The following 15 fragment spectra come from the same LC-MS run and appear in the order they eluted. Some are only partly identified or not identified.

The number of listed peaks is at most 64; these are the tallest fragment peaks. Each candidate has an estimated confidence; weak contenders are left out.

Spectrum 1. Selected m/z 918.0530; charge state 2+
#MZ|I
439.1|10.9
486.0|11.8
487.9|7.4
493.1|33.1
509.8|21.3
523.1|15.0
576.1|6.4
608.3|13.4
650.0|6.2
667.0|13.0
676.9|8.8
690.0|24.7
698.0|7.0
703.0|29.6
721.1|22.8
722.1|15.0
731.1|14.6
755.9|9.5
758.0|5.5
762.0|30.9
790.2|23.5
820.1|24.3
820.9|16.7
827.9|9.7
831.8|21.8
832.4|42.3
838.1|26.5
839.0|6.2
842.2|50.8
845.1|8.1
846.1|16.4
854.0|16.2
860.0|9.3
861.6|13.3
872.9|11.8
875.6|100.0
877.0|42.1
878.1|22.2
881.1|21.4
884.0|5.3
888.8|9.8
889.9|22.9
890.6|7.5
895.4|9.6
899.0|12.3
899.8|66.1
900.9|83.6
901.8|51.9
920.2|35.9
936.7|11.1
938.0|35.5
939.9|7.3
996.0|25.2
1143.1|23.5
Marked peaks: no assignments
Match: unknown

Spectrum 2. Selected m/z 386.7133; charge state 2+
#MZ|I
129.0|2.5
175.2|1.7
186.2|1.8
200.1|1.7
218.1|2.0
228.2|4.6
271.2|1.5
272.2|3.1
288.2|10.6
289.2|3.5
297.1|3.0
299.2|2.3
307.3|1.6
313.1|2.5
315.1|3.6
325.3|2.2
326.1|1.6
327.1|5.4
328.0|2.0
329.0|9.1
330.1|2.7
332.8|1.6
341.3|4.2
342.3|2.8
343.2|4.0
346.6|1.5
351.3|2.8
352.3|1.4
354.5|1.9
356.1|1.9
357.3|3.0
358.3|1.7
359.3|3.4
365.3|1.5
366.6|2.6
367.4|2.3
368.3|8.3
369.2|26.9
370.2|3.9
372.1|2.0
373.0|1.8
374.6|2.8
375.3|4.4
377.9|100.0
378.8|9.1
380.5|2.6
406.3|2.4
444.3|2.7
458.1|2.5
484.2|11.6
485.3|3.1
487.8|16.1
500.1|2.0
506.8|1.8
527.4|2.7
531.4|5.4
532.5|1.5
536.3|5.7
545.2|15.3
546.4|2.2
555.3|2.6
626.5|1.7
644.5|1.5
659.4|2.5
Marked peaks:
ion	m/z
prec-H2O^2	377.9
y5	545.2
b3	329.0
b2	228.2
y4	444.3
b5	555.3
y1-H2O	129.0
y6	659.4
y2	218.1
Match: INTPEAK [uncertain, 60%]

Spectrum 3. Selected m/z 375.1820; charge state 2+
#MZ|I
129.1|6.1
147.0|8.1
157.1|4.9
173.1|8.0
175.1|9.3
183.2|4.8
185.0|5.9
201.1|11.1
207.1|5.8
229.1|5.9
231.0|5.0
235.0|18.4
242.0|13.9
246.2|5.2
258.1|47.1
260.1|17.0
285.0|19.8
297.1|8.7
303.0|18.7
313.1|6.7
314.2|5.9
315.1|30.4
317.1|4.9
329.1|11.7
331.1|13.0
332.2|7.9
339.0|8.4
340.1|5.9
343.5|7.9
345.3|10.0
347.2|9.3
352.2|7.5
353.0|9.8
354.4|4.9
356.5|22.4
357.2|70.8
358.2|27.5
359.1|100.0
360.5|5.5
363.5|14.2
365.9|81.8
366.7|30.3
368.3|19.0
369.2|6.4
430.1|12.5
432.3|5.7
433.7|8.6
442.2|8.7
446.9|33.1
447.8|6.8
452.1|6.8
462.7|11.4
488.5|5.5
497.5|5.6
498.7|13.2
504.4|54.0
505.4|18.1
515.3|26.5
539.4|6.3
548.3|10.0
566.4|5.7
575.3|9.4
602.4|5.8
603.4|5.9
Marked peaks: no assignments
Match: no peptide assigned

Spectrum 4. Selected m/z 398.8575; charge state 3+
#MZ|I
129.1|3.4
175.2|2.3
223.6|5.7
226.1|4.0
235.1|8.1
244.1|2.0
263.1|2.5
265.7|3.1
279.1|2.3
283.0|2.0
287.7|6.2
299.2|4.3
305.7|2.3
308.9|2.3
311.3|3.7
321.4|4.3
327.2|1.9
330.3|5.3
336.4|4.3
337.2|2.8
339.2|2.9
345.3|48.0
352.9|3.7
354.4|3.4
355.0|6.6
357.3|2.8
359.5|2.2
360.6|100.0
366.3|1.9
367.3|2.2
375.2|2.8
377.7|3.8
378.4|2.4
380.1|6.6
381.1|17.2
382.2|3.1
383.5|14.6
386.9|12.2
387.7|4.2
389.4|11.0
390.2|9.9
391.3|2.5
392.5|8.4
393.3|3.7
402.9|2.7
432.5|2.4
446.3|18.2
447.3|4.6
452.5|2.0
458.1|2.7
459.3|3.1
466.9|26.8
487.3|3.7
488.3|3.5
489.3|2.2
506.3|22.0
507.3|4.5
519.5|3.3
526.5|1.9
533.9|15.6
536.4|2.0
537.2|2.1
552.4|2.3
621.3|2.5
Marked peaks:
ion	m/z
y8^3	360.6
y5^2	345.3
y7^2	466.9
b4	506.3
y3	446.3
a2	235.1
y3+i	447.3
b4+i	507.3
b2	263.1
b5	621.3
Match: DFKDDKPC[Propionamide]R [probable, 85%]
Chemical formula: C50H79N15O17S
Calculated monoisotopic mass: 1193.5499 Da
Residues the ladder does not order: K3-D4, P7-R9

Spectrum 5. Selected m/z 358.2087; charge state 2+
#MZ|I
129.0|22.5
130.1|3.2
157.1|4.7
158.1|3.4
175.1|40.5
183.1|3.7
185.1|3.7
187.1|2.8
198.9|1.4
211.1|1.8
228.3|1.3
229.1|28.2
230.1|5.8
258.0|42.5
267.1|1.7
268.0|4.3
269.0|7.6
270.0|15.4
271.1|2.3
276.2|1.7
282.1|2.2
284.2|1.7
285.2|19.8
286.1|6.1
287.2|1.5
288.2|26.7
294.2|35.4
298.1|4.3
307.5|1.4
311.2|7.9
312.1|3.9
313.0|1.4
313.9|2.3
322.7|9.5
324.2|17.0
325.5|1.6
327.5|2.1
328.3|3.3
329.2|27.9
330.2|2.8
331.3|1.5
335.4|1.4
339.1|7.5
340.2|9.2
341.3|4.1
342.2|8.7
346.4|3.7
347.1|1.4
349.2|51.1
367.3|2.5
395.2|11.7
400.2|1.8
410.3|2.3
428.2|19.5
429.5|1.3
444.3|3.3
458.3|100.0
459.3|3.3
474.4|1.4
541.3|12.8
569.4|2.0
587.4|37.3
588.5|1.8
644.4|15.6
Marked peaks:
ion	m/z
y4	458.3
prec-H2O^2	349.2
b3	258.0
y1	175.1
y5	587.4
y5^2	294.2
a4	329.2
y2	288.2
b2	129.0
y5-H2O^2	285.2
b5	428.2
y6	644.4
b6	541.3
y6^2	322.7
y3-NH3	342.2
b4-H2O	339.1
y1-H2O	157.1
y4+i	459.3
y5+i	588.5
Match: AGEVAIR [favoured, 75%]

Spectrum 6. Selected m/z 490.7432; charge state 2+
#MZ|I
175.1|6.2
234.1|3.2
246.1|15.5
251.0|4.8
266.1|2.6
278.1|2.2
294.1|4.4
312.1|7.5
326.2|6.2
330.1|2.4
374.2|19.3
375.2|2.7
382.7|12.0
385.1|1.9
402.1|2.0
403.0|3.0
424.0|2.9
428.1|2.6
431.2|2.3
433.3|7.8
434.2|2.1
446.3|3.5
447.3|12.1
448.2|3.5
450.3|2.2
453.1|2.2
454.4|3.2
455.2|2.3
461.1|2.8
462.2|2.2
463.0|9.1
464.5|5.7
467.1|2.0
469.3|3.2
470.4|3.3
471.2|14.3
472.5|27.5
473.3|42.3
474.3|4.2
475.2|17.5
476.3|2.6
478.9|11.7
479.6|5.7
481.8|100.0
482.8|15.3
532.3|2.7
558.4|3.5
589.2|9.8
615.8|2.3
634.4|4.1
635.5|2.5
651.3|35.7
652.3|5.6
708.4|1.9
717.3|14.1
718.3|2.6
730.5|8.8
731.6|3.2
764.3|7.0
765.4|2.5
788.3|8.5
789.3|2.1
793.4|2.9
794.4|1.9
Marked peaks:
ion	m/z
prec-H2O^2	481.8
y5	651.3
y3	374.2
b4-H2O	475.2
y2	246.1
y4-NH3	471.2
b6-H2O	717.3
y6^2	382.7
b5-H2O	589.2
b7-H2O	788.3
b3-H2O	312.1
y6	764.3
y1	175.1
y5+i	652.3
y5-NH3	634.4
y3+i	375.2
b4-H2O+i	476.3
y6+i	765.4
b3	330.1
Match: ESIYNQAR [favoured, 80%]

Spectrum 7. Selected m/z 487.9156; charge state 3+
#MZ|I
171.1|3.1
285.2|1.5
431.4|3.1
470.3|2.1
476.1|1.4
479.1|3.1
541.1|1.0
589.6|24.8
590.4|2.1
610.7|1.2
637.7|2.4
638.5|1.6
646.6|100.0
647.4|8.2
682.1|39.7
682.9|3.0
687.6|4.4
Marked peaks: no assignments
Match: unknown

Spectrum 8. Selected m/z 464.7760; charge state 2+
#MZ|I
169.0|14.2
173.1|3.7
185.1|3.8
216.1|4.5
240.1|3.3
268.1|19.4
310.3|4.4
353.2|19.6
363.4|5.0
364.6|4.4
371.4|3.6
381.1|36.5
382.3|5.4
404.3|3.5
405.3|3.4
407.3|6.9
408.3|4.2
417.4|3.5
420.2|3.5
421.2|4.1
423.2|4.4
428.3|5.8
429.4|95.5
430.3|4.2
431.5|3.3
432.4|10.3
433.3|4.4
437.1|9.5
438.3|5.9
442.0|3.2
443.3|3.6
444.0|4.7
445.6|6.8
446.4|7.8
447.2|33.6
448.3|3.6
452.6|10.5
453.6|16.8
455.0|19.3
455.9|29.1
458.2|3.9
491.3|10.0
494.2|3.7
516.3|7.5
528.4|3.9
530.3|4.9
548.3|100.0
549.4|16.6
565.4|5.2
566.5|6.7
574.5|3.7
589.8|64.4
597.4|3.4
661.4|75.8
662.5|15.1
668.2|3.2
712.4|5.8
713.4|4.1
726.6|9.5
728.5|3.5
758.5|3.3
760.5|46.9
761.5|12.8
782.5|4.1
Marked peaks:
ion	m/z
y6	548.3
y9^2	429.4
y7	661.4
y8	760.5
b4 or y8^2	381.1
prec-H2O^2	455.9
a4	353.2
b3	268.1
y6+i	549.4
y7+i	662.5
b2	169.0
y8+i	761.5
y5	491.3
b5	438.3
y6-H2O	530.3
b9	782.5
y4	404.3
a3	240.1
Match: APVIGSSVAK [secure, 98%]
Chemical formula: C41H73N11O13
Calculated monoisotopic mass: 927.5389 Da
Residues the ladder does not order: S7-A9

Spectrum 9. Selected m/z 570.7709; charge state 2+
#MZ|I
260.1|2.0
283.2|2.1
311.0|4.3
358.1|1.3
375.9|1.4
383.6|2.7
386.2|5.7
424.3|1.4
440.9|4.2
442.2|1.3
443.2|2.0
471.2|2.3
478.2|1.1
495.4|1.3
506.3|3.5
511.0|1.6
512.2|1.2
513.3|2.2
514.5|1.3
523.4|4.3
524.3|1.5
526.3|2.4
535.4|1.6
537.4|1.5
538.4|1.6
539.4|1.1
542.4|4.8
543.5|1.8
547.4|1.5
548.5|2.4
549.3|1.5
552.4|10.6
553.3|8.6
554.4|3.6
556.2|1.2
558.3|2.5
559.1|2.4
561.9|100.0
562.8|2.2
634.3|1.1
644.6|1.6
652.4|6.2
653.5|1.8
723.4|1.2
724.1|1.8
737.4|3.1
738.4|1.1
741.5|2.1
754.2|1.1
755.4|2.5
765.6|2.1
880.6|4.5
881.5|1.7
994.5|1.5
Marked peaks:
ion	m/z
prec-H2O^2	561.9
y6	652.4
y4	386.2
y8	880.6
y5	523.4
y8^2	440.9
b6-H2O	737.4
b6	755.4
b4-H2O	471.2
y7	765.6
y6+i	653.5
y8+i	881.5
y5+i	524.3
b6-H2O+i	738.4
Match: EMDIEHPAAK [secure, 98%]
Chemical formula: C48H77N13O17S
Calculated monoisotopic mass: 1139.5281 Da
Residues the ladder does not order: E1-M2, P7-K10

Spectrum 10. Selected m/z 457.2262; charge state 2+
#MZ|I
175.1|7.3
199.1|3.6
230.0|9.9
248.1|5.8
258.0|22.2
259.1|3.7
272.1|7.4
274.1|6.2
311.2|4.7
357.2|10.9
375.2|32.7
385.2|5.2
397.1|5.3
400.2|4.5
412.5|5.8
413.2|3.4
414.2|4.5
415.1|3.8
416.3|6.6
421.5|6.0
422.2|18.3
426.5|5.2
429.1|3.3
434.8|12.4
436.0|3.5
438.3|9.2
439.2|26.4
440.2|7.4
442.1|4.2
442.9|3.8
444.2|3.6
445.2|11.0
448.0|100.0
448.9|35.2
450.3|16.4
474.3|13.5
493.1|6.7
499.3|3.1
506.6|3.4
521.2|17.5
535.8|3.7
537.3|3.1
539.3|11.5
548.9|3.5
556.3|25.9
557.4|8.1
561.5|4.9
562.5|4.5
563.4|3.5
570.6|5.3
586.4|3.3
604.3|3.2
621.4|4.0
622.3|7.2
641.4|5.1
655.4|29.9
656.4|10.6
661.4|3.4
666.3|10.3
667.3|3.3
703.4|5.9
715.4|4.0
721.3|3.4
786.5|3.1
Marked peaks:
ion	m/z
prec-H2O^2	448.0
y3	375.2
b3-H2O	422.2
b4-H2O	521.2
y4	474.3
b4	539.3
y3-H2O	357.2
y1	175.1
b5-H2O	622.3
y2	274.1
y5	621.4
b6-H2O	721.3
y5-NH3	604.3
Match: EYM[Oxidation]VTVR [probable, 85%]
Chemical formula: C39H64N10O13S
Calculated monoisotopic mass: 912.4375 Da
Residues the ladder does not order: E1-Y2

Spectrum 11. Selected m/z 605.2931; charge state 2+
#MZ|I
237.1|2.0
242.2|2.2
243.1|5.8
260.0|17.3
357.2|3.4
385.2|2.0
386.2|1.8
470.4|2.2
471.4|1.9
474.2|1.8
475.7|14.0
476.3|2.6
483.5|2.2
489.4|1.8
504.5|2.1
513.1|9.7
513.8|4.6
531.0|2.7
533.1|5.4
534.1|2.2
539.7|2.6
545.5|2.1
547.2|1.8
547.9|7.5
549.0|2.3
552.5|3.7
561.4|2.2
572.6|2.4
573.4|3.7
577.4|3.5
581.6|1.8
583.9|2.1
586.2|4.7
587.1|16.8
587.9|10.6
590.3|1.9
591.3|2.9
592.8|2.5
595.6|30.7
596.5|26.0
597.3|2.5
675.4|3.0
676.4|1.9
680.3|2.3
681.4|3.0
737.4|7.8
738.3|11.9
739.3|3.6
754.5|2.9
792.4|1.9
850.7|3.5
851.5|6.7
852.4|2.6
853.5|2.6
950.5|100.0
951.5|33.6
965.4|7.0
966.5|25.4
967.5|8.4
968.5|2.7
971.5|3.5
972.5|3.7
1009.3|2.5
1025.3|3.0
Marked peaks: no assignments
Match: no confident match

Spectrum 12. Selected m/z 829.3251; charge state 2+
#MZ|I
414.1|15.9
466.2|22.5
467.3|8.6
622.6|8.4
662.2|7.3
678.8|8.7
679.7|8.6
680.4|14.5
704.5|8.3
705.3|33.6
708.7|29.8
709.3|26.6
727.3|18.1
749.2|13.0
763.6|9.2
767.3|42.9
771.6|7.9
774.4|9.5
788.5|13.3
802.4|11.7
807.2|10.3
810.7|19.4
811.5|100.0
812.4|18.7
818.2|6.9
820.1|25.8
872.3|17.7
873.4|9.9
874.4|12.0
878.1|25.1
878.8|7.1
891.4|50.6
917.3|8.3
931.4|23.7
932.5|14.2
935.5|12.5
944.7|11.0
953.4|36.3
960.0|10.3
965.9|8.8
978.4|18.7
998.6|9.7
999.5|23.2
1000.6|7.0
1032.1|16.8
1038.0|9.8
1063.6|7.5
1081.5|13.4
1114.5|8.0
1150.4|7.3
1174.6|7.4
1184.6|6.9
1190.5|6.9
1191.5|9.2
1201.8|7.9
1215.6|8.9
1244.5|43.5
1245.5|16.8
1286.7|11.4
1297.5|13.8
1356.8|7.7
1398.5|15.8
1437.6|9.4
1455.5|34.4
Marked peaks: no assignments
Match: no reliable match

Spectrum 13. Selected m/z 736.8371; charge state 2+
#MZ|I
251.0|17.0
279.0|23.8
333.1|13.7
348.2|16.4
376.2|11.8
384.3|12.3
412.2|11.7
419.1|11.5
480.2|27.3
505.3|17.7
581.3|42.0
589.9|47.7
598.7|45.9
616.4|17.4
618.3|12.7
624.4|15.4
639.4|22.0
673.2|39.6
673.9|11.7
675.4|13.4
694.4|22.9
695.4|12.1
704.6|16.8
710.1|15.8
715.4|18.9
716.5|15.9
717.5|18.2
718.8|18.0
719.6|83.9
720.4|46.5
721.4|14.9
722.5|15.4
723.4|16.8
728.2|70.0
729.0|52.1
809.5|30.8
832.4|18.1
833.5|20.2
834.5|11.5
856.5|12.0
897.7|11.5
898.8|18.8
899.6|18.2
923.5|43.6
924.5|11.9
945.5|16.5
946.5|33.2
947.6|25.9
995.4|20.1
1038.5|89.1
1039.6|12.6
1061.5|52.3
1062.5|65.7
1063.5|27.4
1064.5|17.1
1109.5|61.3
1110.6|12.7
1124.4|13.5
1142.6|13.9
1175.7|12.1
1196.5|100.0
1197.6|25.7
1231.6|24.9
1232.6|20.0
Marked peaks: no assignments
Match: no peptide assigned

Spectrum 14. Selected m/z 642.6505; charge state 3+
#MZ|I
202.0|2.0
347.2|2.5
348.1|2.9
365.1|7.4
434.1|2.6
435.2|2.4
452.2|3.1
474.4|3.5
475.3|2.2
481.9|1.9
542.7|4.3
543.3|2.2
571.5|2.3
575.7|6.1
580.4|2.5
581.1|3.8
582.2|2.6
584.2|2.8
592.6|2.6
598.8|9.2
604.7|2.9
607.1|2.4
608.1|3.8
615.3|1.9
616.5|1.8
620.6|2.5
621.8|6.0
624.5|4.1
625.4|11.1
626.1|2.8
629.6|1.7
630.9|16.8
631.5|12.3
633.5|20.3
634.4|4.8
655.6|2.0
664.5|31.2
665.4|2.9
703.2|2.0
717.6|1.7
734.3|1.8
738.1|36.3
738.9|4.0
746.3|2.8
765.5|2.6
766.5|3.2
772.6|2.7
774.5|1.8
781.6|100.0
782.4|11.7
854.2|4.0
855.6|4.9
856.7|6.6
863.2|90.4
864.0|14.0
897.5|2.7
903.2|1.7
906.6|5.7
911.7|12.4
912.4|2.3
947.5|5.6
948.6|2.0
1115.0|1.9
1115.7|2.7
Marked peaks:
ion	m/z
y14^2	781.6
y15^2	863.2
y13^2	738.1
y12^2	664.5
b3	365.1
y16^2	906.6
y8	947.5
y9^2	542.7
b5-H2O	581.1
y8^2	474.4
b4	452.2
b3-NH3	348.1
y10^2	592.6
b4-H2O	434.1
b3-H2O	347.2
b2	202.0
y8+i	948.6
Match: NSYSFGSVHPIFDTVQK [secure, 98%]
Chemical formula: C88H128N22O27
Calculated monoisotopic mass: 1924.9319 Da
Residues the ladder does not order: G6-S7, P10-K17

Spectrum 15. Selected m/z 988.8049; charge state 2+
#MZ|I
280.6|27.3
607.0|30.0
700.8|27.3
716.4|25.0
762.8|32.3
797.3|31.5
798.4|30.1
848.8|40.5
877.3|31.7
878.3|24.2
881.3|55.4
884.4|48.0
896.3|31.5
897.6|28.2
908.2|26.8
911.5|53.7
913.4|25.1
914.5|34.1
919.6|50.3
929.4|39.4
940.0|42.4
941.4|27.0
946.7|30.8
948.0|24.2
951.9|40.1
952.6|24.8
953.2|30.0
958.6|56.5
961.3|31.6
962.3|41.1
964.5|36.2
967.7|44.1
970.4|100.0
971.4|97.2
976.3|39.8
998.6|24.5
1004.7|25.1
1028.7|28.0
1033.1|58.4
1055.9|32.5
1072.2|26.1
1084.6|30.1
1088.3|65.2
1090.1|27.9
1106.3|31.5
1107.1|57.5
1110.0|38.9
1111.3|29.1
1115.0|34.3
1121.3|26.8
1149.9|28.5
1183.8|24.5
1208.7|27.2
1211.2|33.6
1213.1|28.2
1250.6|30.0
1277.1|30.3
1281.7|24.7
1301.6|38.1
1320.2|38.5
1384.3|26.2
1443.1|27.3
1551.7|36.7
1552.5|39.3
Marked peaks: no assignments
Match: not identified

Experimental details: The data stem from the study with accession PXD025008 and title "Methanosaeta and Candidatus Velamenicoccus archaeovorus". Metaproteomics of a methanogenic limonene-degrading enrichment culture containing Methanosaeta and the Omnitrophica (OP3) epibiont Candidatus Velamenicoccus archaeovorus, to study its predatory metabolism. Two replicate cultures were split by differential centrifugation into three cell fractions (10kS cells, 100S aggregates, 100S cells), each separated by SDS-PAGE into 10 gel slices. For digestion, trypsin was used. How were the spectra acquired? On LTQ Orbitrap Velos, using CID. Expect fragment mass errors of up to 0.5 m/z.